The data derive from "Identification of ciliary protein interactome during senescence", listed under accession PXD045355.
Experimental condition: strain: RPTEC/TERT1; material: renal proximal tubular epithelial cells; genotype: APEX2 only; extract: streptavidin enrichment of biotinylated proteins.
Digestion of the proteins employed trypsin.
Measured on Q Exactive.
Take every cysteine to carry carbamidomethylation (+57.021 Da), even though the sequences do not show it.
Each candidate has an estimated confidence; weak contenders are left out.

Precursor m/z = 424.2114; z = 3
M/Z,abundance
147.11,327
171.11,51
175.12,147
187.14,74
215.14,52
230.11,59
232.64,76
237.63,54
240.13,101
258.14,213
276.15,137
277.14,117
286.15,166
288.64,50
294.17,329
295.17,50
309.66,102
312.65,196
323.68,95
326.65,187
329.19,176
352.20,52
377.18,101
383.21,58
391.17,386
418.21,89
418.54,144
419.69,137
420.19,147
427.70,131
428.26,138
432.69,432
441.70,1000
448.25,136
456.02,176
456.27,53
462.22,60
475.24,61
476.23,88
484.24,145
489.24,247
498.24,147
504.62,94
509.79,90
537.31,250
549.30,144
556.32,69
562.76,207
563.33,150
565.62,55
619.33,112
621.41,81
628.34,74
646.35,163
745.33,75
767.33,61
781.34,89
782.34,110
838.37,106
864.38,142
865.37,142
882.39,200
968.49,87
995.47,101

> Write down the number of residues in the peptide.
Peptide length = 10 residues.

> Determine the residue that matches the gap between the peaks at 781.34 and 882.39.
The separation is 101.05, consistent with threonine (T) at residue mass 101.05.

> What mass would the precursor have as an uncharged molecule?
1269.612 Da, i.e. (m/z − 1.00728) × 3.

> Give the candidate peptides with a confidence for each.
HRPTCETLEK
Conf.: almost certain, 99%
Other possibilities: none in contention

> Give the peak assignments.
147.11 [y1] | 187.14 [internal TL-CO] | 215.14 [internal TL] | 237.63 [b4-H2O 2+] | 258.14 [y2-H2O] | 276.15 [y2] | 277.14 [b2-NH3] | 294.17 [b2] | 326.65 [b5 2+] | 391.17 [b6 2+] | 418.21 [prec-H2O 3+] | 418.54 [prec-NH3 3+] | 432.69 [b7-H2O 2+] | 441.70 [b7 2+] | 475.24 [b4-NH3] | 489.24 [y8 2+] | 498.24 [b8 2+] | 562.76 [b9 2+] | 619.33 [y5] | 781.34 [b6] | 864.38 [b7-H2O] | 882.39 [b7] | 995.47 [b8]

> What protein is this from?
Dynamin-binding protein (DNMBP, Q6XZF7), residues 666 to 675.